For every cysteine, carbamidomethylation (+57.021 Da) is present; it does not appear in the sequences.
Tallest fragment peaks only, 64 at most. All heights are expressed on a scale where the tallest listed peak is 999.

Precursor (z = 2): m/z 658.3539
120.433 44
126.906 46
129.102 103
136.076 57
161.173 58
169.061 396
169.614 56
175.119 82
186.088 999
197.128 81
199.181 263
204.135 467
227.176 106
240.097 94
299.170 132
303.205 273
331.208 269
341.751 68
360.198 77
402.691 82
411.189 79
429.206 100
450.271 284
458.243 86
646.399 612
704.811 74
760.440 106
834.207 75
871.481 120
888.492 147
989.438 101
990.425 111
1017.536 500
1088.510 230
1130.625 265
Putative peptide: GQIEQNPVFVGK
Confidence in the match: 99%
Modified residues: none | Formula: C59H94N16O18 | Calculated mass: 1314.6932 Da | Explained intensity: 70% | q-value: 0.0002 | Organism: Trichoplusia ni | Precursor neutral mass: 1314.693 Da
Explained peaks:
186.088,b2
646.399,y6
1017.536,y9
204.135,y2
169.061,b2-NH3
450.271,y4
303.205,y3
1130.625,y10
888.492,y8
299.170,b3
871.481,y8-NH3
760.440,y7
129.102,y1-H2O
458.243,internal-NPVF
197.128,internal-PV
411.189,b4-NH3

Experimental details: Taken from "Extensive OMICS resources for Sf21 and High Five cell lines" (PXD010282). Species in the dataset: Spodoptera frugiperda and Trichoplusia ni. Recorded for this sample: strain: High Five; material: cells; extract: tryptic peptides, high pH reversed-phase prefractionated; method: MaxQuant Andromeda peak list, HCD FTMS. Enzyme: trypsin. The peak lists were processed by MaxQuant, which moves fragments of known charge to their 1+ m/z.